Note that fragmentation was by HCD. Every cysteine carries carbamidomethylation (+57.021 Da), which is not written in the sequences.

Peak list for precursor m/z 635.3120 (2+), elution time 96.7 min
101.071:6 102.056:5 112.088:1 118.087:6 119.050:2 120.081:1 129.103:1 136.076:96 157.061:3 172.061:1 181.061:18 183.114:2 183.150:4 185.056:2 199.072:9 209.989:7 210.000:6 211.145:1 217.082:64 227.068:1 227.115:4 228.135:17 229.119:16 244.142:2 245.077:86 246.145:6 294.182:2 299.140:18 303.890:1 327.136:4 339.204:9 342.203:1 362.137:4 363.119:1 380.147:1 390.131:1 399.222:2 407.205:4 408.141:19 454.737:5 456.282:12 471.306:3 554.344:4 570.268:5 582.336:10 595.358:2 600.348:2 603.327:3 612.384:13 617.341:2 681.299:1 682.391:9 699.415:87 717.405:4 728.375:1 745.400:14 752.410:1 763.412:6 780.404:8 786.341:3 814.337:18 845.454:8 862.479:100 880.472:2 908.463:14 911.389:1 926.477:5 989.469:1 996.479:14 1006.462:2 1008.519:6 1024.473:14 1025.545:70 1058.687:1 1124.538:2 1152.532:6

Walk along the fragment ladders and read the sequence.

The precursor, m/z 635.3120 with charge state 2+, has neutral mass 1268.609 Da.

y ions read from the C-terminal end; the starting point is water plus a proton (19.018):
y1 118.087: +99.069 = V
y2 246.145: +128.058 = Q
y4 456.282: +210.137 = perhaps L/I + P (order unknown)
y5 612.384: +156.102 = R
y6 699.415: +87.031 = S
y7 862.479: +163.064 = Y
y8 1025.545: +163.066 = Y
Going from the last y ion to the whole peptide (MH+): 244.07 = perhaps D + E, or M(+15.99) + P (order unknown)

b series read N-terminus first; origin at a proton (1.007):
b2 245.077: +244.070 = perhaps D + E, or M(+15.99) + P (order unknown)
b3 408.141: +163.064 = Y
b? 814.337: +406.196 = a stretch of undetermined residues
b? 911.389: +97.052 = P
b? 1024.473: +113.084 = L/I
b? 1152.532: +128.059 = Q
Last b ion to whole peptide (MH+, less water): 99.07 = V

These steps get as far as {244.070}YYSRPLQV, leaving the gaps open. Leu and Ile weigh the same, so both are written L.

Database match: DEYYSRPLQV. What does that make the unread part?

The gap of 244.070 is DE, calculated 244.070.
Total: 1268.604 Da calculated, 1268.609 Da from the precursor.

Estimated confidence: 0.99
Fragment assignments: 862.479 -> y7; 136.076 -> imm(Y); 699.415 -> y6; 245.077 -> b2; 1025.545 -> y8; 217.082 -> a2; 408.141 -> b3; 299.140 -> internal YY-CO; 814.337 -> b6; 228.135 -> y2-H2O; 229.119 -> y2-NH3; 996.479 -> a8; 1024.473 -> b8; 612.384 -> y5; 456.282 -> y4; 682.391 -> y6-NH3; 339.204 -> internal PLQ; 845.454 -> y7-NH3; 101.071 -> imm(Q); 246.145 -> y2; 118.087 -> y1; 1152.532 -> b9; 1008.519 -> y8-NH3; 102.056 -> imm(E); 570.268 -> internal YYSR; 407.205 -> internal YSR; 327.136 -> internal YY; 183.150 -> internal PL-CO; 786.341 -> a6; 595.358 -> y5-NH3; 244.142 -> internal SR; 1124.538 -> a9; 1006.462 -> b8-H2O; 112.088 -> imm(R-NH3); 342.203 -> y3-NH3; 911.389 -> b7; 211.145 -> internal PL; 390.131 -> b3-H2O; 380.147 -> a3; 227.068 -> b2-H2O